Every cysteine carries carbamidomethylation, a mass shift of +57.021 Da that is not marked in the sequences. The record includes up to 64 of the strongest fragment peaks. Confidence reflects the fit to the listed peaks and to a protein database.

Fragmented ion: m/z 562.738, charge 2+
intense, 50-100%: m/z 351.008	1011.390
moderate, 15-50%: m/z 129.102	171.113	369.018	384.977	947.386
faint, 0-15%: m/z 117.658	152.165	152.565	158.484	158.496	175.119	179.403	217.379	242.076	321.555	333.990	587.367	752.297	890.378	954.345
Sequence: IGSDEM[+15.9949]WDR (almost certain, 99%)
Formula: C46H69N13O18S; Theoretical neutral mass: 1123.4604 Da; Bonds covered: 4 of 8; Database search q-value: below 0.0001; From protein: Threonine--tRNA ligase (thrS, Q8XE27); Location: 428-436; Observed mass: 1123.461 Da
Fragment matches: 1011.390 -> y8, 947.386 -> y8-CH4SO, 171.113 -> b2, 752.297 -> y5, 175.119 -> y1, 954.345 -> y7

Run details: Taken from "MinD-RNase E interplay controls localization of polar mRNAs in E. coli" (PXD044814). The sample comes from Escherichia coli. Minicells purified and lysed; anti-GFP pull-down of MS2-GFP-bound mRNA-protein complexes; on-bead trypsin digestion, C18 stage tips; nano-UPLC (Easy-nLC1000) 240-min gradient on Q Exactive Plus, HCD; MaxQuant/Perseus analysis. Experimental condition: strain: chi1488 (minicell-producing); material: minicells (cell poles); extract: anti-GFP pull-down of MS2-GFP-bound RNA, on-bead tryptic digest. The peptides result from digestion with trypsin. Acquired on Q Exactive Plus. Where isotope peaks gave a fragment's charge, it was converted to its singly charged m/z.